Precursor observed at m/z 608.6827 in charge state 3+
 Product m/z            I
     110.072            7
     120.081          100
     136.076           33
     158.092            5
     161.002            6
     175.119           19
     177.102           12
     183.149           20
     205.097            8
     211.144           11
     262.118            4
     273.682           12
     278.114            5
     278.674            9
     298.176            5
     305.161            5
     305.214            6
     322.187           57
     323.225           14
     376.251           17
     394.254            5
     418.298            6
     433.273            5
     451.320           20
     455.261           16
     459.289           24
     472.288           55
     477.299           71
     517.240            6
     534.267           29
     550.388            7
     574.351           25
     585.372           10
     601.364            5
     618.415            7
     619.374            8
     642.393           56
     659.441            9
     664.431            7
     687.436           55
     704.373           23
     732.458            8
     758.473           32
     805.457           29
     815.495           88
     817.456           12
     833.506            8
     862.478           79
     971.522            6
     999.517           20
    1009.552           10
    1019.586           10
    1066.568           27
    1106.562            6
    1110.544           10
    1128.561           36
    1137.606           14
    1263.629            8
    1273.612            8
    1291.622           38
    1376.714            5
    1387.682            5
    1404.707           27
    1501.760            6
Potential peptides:
1) (tmtpro)-ATPLAGFGYGLPISR (99%)
Modifications: a TMTpro tag on the N-terminus
Calculated mass: 1823.0266 Da
Bonds covered: 12 of 14
Source protein: Protein-serine/threonine kinase (PDK1, A0A9F2QYX7)
Species: Python bivittatus
Precursor neutral mass: 1823.026 Da
Order taken from the database: P12-S14
Matched peaks: 175.119 (y1), 472.288 (y4), 585.372 (y5), 642.393 (y6), 805.457 (y7), 862.478 (y8), 1009.552 (y9), 1066.568 (y10), 1137.606 (y11), 376.251 (b1), 477.299 (b2), 574.351 (b3), 687.436 (b4), 758.473 (b5), 815.495 (b6), 1019.586 (b8), 158.092 (y1-NH3), 455.261 (y4-NH3), 459.289 (b2-H2O), 659.441 (a4), 177.102 (int. GF-CO), 183.149 (int. PL-CO), 205.097 (int. GF), 211.144 (int. PL), 262.118 (int. GFG), 278.114 (int. GYG), 298.176 (int. PIS), 120.081 (immonium F), 136.076 (immonium Y), 305.214 (cleaved tag)

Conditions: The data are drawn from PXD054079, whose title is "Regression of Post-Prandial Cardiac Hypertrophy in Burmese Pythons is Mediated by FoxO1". Origin (species): Python bivittatus. Recorded for this sample: material: heart ventricle tissue; mixed: pooled feeding timepoints (TMT multiplex). For digestion, trypsin was used. MS instrument: Q Exactive HF-X. Fragments with a clear isotope pattern were recalculated as singly charged ions.